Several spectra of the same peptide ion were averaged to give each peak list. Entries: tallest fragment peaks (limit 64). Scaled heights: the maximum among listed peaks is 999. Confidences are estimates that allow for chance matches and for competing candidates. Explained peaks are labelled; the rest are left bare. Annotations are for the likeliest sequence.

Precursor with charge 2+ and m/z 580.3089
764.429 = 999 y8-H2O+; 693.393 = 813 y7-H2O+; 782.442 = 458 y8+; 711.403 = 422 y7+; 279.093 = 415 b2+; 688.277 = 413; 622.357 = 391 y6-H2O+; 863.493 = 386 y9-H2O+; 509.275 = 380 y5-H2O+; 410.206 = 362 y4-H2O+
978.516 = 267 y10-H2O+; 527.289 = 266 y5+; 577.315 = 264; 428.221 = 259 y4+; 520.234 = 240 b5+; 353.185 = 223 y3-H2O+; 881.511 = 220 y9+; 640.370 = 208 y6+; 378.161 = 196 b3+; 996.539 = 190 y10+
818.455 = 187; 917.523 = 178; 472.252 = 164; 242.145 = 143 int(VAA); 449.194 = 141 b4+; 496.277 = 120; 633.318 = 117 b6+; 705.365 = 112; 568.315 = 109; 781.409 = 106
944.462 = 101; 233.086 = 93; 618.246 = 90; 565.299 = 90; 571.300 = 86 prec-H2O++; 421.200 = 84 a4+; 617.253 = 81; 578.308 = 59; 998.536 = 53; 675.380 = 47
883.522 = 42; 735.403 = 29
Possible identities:
1) YDVAAIVGHSK (99%)
Modified residues: none; Formula: C52H82N14O16; Calculated mass: 1158.6033 Da

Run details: The sample analysed here came from Zea mays. Fragmented by CID.